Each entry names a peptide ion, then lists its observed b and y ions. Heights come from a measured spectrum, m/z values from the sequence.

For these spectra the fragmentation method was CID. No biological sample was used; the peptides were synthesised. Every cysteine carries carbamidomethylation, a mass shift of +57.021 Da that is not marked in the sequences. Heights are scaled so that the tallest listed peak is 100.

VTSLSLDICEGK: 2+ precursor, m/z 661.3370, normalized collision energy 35
201.123 : 8 = b2
204.134 : 4 = y2
288.155 : 3 = b3
333.177 : 6 = y3
361.163 : 1 = y6(2+)
401.239 : 8 = b4
461.221 : 1 = y8(2+)
488.271 : 8 = b5
493.208 : 40 = y4
517.763 : 1 = y9(2+)
561.279 : 22 = y10(2+)
601.356 : 17 = b6
606.292 : 18 = y5
611.803 : 10 = y11(2+)
716.383 : 12 = b7
721.319 : 65 = y6
829.467 : 13 = b8
834.403 : 46 = y7
921.435 : 100 = y8
989.497 : 5 = b9
1034.519 : 16 = y9
1118.540 : 9 = b10
1121.551 : 60 = y10
1175.561 : 4 = b11
1222.598 : 3 = y11

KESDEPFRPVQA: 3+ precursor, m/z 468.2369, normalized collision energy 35
173.092 : 1 = b3(2+)
218.114 : 1 = y2
258.145 : 1 = b2
295.127 : 2 = b5(2+)
317.182 : 1 = y3
343.653 : 2 = b6(2+)
345.177 : 1 = b3
359.206 : 1 = y6(2+)
407.732 : 4 = y7(2+)
414.235 : 2 = y4
417.187 : 2 = b7(2+)
460.204 : 1 = b4
472.253 : 1 = y8(2+)
495.238 : 4 = b8(2+)
529.767 : 1 = y9(2+)
543.764 : 1 = b9(2+)
570.336 : 1 = y5
573.283 : 2 = y10(2+)
589.246 : 8 = b5
593.299 : 22 = b10(2+)
637.804 : 13 = y11(2+)
657.328 : 100 = b11(2+)
686.299 : 1 = b6
717.404 : 1 = y6
814.457 : 1 = y7
833.368 : 1 = b7
1058.526 : 1 = y9
1185.590 : 1 = b10

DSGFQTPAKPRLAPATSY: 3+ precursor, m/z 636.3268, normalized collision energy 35
182.081 : 3 = y1
203.066 : 1 = b2
260.088 : 1 = b3
269.113 : 11 = y2
370.161 : 2 = y3
407.156 : 1 = b4
441.198 : 1 = y4
488.267 : 1 = y9(2+)
515.254 : 1 = b10(2+)
535.215 : 2 = b5
538.251 : 4 = y5
552.314 : 1 = y10(2+)
587.833 : 1 = y11(2+)
593.304 : 1 = b11(2+)
609.288 : 2 = y6
636.262 : 1 = b6
636.359 : 1 = y12(2+)
649.846 : 1 = b12(2+)
685.365 : 7 = b13(2+)
686.883 : 1 = y13(2+)
722.372 : 1 = y7
733.891 : 1 = b14(2+)
750.912 : 3 = y14(2+)
769.410 : 22 = b15(2+)
804.352 : 1 = b8
819.934 : 51 = b16(2+)
824.446 : 2 = y15(2+)
852.957 : 7 = y16(2+)
863.450 : 100 = b17(2+)
878.473 : 1 = y8
896.473 : 1 = y17(2+)
932.447 : 1 = b9
975.526 : 1 = y9
1029.500 : 1 = b10
1103.621 : 1 = y10
1174.658 : 1 = y11
1372.758 : 1 = y13
1537.812 : 1 = b15

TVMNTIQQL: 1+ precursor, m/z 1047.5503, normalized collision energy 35
332.164 : 1 = b3
388.219 : 24 = y3
446.207 : 4 = b4
501.303 : 9 = y4
547.254 : 14 = b5
602.351 : 10 = y5
660.339 : 46 = b6
716.394 : 32 = y6
788.397 : 41 = b7
847.434 : 59 = y7
916.456 : 100 = b8
946.503 : 1 = y8

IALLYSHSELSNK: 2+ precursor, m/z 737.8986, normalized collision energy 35
261.156 : 4 = y2
298.213 : 17 = b3
339.177 : 1 = y6(2+)
348.188 : 12 = y3
399.729 : 1 = b7(2+)
407.706 : 3 = y7(2+)
411.297 : 9 = b4
443.245 : 2 = b8(2+)
451.222 : 5 = y8(2+)
461.272 : 26 = y4
532.754 : 10 = y9(2+)
564.308 : 3 = b10(2+)
574.360 : 6 = b5
589.296 : 28 = y10(2+)
590.314 : 8 = y5
607.824 : 3 = b11(2+)
645.838 : 64 = y11(2+)
661.392 : 2 = b6
664.846 : 2 = b12(2+)
677.346 : 33 = y6
681.357 : 27 = y12(2+)
798.451 : 11 = b7
814.405 : 30 = y7
885.483 : 6 = b8
901.437 : 80 = y8
1014.525 : 18 = b9
1064.501 : 100 = y9
1127.609 : 25 = b10
1177.585 : 25 = y10
1214.642 : 7 = b11
1290.669 : 5 = y11
1328.684 : 7 = b12
1361.706 : 1 = y12